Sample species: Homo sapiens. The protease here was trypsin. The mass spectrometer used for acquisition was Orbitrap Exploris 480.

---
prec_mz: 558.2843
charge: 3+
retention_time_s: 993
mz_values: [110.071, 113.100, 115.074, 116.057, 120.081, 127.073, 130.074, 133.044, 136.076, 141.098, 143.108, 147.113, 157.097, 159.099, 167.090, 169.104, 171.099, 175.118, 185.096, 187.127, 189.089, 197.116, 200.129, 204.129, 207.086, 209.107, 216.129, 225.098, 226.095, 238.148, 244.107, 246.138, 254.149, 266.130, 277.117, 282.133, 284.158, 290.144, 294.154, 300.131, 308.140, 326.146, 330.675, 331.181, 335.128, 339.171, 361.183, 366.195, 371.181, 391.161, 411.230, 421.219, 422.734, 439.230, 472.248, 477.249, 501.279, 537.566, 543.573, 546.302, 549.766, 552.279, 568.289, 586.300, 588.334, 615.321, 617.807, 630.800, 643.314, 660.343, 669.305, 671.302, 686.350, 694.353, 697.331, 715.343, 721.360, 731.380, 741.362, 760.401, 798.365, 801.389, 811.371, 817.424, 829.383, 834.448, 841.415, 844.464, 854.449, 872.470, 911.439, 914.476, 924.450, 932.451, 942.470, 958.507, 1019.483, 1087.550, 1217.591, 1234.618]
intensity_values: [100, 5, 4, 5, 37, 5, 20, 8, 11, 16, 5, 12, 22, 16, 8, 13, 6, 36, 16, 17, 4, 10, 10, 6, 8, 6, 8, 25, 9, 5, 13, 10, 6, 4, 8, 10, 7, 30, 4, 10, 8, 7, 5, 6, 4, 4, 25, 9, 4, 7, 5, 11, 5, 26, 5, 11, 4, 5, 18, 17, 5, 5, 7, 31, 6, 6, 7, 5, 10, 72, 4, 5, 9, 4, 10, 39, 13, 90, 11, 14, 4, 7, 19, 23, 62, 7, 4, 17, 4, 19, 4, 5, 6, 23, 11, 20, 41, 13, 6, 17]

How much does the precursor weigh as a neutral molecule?
1671.831 Da, obtained as 3 × (m/z − 1.00728).

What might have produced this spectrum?
1. HSTIFENLANK[Carbamidomethyl]ADR | 90%

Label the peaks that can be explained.
imm. H = 110.071; imm. F = 120.081; y1 = 175.118; internal ST = 189.089; b2-18 = 207.086; b2 = 225.098; internal FE = 277.117; y2 = 290.144; b3 = 326.146; y5(2+) = 330.675; y3 = 361.183; y6(2+) = 366.195; internal FEN = 391.161; b4-18 = 421.219; y7(2+) = 422.734; b4 = 439.230; y4 = 546.302; parent-18(3+) = 552.279; b5-18 = 568.289; b5 = 586.300; y10(2+) = 617.807; y5-17 = 643.314; y5 = 660.343; b6-18 = 697.331; b6 = 715.343; y6 = 731.380; b13-17(2+) = 741.362; a7 = 801.389; b7-18 = 811.371; b7 = 829.383; y7 = 844.464; a8 = 914.476; b8-18 = 924.450; b8 = 942.470; y8 = 958.507; y9 = 1087.550; y10-17 = 1217.591; y10 = 1234.618

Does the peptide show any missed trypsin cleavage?
No missed cleavages.

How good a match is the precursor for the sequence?
Using the theoretical m/z of 558.2849, one obtains an error of -1.1 ppm.

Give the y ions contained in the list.
y1, y2, y3, y4, y5, y6, y7, y8, y9 and y10.